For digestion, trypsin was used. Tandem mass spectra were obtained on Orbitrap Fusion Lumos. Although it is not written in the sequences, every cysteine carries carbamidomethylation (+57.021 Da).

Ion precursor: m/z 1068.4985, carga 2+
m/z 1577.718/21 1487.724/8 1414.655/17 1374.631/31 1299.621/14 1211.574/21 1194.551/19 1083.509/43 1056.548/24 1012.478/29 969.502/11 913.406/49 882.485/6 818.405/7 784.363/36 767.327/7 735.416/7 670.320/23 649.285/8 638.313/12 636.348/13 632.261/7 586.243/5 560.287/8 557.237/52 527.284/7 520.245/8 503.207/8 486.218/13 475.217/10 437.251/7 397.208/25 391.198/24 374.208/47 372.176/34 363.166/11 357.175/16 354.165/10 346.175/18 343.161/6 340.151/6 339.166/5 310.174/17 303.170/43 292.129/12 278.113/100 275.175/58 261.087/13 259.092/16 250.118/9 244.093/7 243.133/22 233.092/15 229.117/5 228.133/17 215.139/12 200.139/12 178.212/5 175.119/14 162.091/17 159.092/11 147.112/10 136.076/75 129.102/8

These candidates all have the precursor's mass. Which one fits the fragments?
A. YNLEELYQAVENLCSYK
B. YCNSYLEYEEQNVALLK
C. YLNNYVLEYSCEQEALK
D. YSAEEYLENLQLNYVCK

A, YNLEELYQAVENLCSYK. Matched ions (b and y): 16 for A, 1 for B, 2 for C and 1 for D.

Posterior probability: 99%
Fragment matches: 129.102 -> y1-H2O, 136.076 -> Y immonium, 147.112 -> y1, 200.139 -> int. NL-CO, 215.139 -> int. LE-CO, 228.133 -> int. NL, 229.117 -> int. VE, 243.133 -> int. LE, 244.093 -> int. EN, 250.118 -> a2, 259.092 -> int. EE, 261.087 -> b2-NH3, 278.113 -> b2, 292.129 -> int. YQ, 310.174 -> y2, 339.166 -> int. NLE-H2O, 343.161 -> int. VEN, 354.165 -> int. LEE-H2O, 357.175 -> int. NLE, 363.166 -> int. YQA, 372.176 -> int. LEE, 391.198 -> b3, 397.208 -> y3, 486.218 -> int. NLEE, 503.207 -> b4-NH3, 520.245 -> b4, 557.237 -> y4, 632.261 -> b5-NH3, 649.285 -> b5, 670.320 -> y5, 767.327 -> y6-NH3, 784.363 -> y6, 913.406 -> y7, 1012.478 -> y8, 1083.509 -> y9, 1194.551 -> y10-NH3, 1211.574 -> y10, 1374.631 -> y11, 1487.724 -> y12